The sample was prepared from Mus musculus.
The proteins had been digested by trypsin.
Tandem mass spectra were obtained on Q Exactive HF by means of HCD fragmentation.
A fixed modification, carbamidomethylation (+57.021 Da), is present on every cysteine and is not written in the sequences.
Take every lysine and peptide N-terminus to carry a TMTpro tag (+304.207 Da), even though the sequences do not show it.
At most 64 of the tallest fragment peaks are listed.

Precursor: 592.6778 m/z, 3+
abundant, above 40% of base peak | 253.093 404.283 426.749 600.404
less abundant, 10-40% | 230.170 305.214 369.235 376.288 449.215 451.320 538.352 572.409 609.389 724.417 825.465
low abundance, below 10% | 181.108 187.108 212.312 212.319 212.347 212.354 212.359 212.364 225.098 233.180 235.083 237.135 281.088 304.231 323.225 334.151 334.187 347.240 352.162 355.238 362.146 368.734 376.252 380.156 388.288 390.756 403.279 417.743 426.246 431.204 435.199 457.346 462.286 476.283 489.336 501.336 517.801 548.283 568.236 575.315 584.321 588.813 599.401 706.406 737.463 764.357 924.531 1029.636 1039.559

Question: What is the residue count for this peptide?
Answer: A total of 11 residues.

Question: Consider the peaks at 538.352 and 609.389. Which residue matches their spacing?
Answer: The residue matching the gap of 71.037 is alanine (A), residue mass 71.037.

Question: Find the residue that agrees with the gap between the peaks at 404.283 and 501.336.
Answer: That is a gap of 97.053, so it matches proline (P) (residue mass 97.053).

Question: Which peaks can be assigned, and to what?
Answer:
internal-HD-CO: 225.098
internal-VH: 237.135
internal-HD: 253.093
intact tag: 305.214
internal-PVH: 334.187
internal-VHD: 352.162
b4++: 369.235
a1: 376.288
b1: 404.283
b5-H2O++: 417.743
b5++: 426.749
internal-PVHD: 449.215
y1: 451.320
b6++: 476.283
b2: 501.336
b7-H2O++: 517.801
y2: 538.352
internal-PVHDV: 548.283
a3: 572.409
b8-H2O++: 575.315
b8++: 584.321
y8++: 588.813
b3: 600.404
y3: 609.389
y4-H2O: 706.406
y4: 724.417
b4: 737.463
y5: 825.465
y6: 924.531
y7: 1039.559

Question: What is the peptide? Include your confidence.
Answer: VPVHDVTDASK [0.99]

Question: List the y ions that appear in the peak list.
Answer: y1, y2, y3, y4, y5, y6, y7 and y8.

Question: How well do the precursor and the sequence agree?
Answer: We calculate m/z 592.6764, so the error is +2.3 ppm.

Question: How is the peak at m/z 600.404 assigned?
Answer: At m/z 600.404: b3, corresponding to the first 3 residues (VPV), charge 1+.